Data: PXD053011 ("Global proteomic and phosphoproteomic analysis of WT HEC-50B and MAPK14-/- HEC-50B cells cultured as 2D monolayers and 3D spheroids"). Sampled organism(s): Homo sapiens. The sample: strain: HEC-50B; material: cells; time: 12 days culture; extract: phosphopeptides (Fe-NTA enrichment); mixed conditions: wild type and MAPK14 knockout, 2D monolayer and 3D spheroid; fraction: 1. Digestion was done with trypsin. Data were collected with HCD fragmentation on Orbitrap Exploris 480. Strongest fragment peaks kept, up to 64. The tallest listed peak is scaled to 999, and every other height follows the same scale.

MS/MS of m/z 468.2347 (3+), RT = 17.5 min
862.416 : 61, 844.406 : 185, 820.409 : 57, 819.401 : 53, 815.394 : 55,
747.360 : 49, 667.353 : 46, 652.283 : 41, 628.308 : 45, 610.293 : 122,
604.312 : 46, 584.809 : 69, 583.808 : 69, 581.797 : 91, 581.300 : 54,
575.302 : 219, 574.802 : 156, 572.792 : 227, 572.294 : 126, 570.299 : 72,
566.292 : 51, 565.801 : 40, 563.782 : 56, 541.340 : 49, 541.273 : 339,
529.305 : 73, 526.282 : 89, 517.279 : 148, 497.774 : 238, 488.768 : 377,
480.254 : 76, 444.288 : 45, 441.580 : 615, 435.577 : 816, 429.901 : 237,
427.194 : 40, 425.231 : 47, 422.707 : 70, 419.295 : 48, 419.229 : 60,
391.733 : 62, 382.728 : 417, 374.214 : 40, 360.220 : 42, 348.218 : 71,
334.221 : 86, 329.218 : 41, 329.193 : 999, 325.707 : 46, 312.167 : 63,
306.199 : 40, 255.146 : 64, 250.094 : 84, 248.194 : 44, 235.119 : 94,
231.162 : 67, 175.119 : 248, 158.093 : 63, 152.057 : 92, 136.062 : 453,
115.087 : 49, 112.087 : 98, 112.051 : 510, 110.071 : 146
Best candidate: (+304.21)-RPHS(+79.97)PDGPR (prob. 99%)
Elemental formula: C50[13C]7H93N18[15N]2O19P
Calculated monoisotopic mass: 1401.6839 Da
Bond coverage: 5 of 8
Taxon: Homo sapiens
Measured neutral mass: 1401.682 Da
Specificity: one end was not made by the enzyme
Peak annotations:
  329.193 y3
  435.577 p-98^3+
  382.728 b4-98^2+
  488.768 b6-98^2+
  541.273 y5
  175.119 y1
  517.279 b7-98^2+
  110.071 Imm-H
  610.293 y6-98
  112.087 Imm-R-17
  235.119 PH internal
  348.218 b3^2+
  422.707 b4-18^2+
  231.162 b1^2+
  255.146 y2-17
  312.167 y3-17
  158.093 y1-17
  747.360 y7-98
  541.340 b2-17
  565.801 b8-98^2+
  427.194 y4-17